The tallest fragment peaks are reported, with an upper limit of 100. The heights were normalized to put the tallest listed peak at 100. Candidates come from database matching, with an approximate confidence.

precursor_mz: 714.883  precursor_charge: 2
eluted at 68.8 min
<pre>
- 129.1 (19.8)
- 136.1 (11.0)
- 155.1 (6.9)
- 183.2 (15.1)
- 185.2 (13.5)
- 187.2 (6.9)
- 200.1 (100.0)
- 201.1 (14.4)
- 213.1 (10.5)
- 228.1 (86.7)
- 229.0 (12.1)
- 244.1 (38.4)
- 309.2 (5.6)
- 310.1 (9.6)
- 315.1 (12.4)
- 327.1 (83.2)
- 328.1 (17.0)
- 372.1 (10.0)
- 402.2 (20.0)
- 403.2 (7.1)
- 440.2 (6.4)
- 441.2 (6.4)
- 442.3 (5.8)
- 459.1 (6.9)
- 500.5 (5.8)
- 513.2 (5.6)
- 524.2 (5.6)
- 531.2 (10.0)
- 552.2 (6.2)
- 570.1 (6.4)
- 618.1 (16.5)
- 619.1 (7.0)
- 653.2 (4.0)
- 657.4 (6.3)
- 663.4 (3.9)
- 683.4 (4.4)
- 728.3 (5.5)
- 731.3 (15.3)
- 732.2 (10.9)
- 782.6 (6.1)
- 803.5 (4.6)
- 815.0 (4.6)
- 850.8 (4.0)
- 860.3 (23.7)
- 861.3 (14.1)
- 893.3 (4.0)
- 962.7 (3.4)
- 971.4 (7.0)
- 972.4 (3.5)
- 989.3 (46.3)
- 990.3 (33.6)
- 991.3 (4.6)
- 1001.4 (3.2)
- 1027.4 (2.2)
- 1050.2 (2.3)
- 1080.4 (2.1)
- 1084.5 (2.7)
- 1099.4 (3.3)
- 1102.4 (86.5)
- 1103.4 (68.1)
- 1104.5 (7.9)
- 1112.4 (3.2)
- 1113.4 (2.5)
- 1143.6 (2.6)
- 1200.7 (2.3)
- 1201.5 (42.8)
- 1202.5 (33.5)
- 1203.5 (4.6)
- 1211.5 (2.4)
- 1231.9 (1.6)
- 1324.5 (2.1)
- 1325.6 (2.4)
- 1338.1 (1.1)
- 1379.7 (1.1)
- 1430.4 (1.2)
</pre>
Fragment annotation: 244.1 is y2 +PK, 315.1 is y3 +A, 402.2 is y4 +S, 531.2 is y5 +E, 618.1 is y6 +S, 731.3 is y7 +I, 860.3 is y8 +E, 989.3 is y9 +E, 1102.4 is y10 +L, 1201.5 is y11 +V, 228.1 is b2 +NL, 327.1 is b3 +V, 440.2 is b4 +L, 1027.4 is b9, 129.1 is y1-H2O, 513.2 is y5-H2O, 971.4 is y9-H2O, 1084.5 is y10-H2O, 309.2 is b3-H2O, 310.1 is b3-NH3, 552.2 is b5-NH3, 200.1 is a2, 403.2 is y4 iso1, 619.1 is y6 iso1, 861.3 is y8 iso1, 990.3 is y9 iso1, 1103.4 is y10 iso1, 1202.5 is y11 iso1
Hits:
1. NLVLEEISESAPK (99%)
Molecular formula: C62H105N15O23
Calculated mass: 1427.7508 Da
Matched intensity: 75%
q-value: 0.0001
Residues the ladder does not order: N1-L2, P12-K13

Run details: The analysed material came from Xenopus laevis. Experimental condition: material: egg extract; extract: biotinylated H3.3 N-terminal tail peptide pull-down, streptavidin beads. Protease used: trypsin. Acquisition: HCD on Orbitrap Fusion. Fragment masses are of low resolution, good to about 0.5 m/z.